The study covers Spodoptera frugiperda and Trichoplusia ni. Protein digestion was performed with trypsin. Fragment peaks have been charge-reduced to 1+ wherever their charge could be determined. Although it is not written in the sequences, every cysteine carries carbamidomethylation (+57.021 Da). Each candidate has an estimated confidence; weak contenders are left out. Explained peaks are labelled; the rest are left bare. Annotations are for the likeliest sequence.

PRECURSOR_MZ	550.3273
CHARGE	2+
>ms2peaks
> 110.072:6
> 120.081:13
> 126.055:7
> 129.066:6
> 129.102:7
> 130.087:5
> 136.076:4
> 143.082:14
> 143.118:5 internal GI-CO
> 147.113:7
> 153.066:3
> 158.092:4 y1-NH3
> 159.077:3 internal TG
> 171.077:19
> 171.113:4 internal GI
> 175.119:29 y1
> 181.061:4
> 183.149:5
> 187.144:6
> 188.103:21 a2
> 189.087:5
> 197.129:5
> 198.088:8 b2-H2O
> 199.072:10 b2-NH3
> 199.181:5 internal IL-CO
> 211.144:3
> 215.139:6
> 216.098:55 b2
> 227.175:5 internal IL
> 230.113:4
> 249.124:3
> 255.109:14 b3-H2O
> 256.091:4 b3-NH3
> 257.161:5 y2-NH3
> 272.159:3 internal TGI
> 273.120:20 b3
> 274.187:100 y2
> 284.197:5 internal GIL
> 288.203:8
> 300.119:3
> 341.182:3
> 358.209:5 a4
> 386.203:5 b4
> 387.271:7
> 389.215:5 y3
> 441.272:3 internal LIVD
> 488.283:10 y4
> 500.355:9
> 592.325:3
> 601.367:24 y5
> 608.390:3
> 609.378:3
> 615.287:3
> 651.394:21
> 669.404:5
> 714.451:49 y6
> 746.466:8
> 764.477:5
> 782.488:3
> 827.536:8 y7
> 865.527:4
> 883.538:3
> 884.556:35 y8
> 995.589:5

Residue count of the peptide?
Number of residues: 10.

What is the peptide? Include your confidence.
1) NTGILIVDVR (prob. 99%)

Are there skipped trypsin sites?
There are none.

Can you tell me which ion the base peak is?
That's y2 at m/z 274.187, in other words the last 2 residues (VR), charge 1+.

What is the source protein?
Heat shock protein 67B2-like (A0A5Q0TYX7, Spodoptera frugiperda), residues 75 to 84; the same sequence is also encoded elsewhere (other genes: 1).

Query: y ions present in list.
y1, y2, y3, y4, y5, y6, y7 and y8.